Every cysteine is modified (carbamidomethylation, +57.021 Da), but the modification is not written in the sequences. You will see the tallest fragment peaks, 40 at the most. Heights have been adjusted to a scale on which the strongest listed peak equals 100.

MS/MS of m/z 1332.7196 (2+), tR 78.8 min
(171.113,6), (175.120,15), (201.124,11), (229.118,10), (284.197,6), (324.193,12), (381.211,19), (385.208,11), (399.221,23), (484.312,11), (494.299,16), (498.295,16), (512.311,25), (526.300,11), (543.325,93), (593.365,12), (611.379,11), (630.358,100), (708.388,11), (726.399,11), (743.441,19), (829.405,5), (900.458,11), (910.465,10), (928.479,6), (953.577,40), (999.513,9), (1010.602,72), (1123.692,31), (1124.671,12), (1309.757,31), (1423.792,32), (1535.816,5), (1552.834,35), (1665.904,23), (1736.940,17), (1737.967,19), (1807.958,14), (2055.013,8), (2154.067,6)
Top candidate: EVLGLVDMAALENGELGPLLSPGTLR
Reliability: 0.99
Mods: none | Chemical formula: C117H198N30O38S | Precursor error: +1.6 ppm | Matched intensity: 91% | Cleavages seen: 18 of 25 | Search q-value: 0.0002 | Precursor neutral mass: 2663.425 Da
Peaks accounted for: 630.36 = y6, 543.33 = y5, 1010.60 = y10, 953.58 = y9, 1552.83 = y15, 1423.79 = y14, 1309.76 = y13, 1123.69 = y11, 512.31 = b5, 399.22 = b4, 1665.90 = y16, 743.44 = y7, 381.21 = b4-18, 1736.94 = y17, 494.30 = b5-18, 175.12 = y1, 1807.96 = y18, 324.19 = b3-18, 593.37 = b6-18, 484.31 = a5, 385.21 = int(GLVD), 611.38 = b6, 708.39 = b7-18, 526.30 = y5-17, 201.12 = a2, 726.40 = b7, 229.12 = b2, 910.47 = b9-18, 999.51 = b10, 171.11 = int(LG), 928.48 = b9, 284.20 = int(LGL), 1535.82 = y15-17

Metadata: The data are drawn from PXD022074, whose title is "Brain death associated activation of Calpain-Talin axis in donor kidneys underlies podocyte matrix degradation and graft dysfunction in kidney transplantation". Species sampled: Homo sapiens. Conditions of this sample: run type: fraction series; material: kidney cortex biopsy, pooled; fraction: gel slice 08. The protease here was trypsin. Acquisition instrument: Q Exactive HF.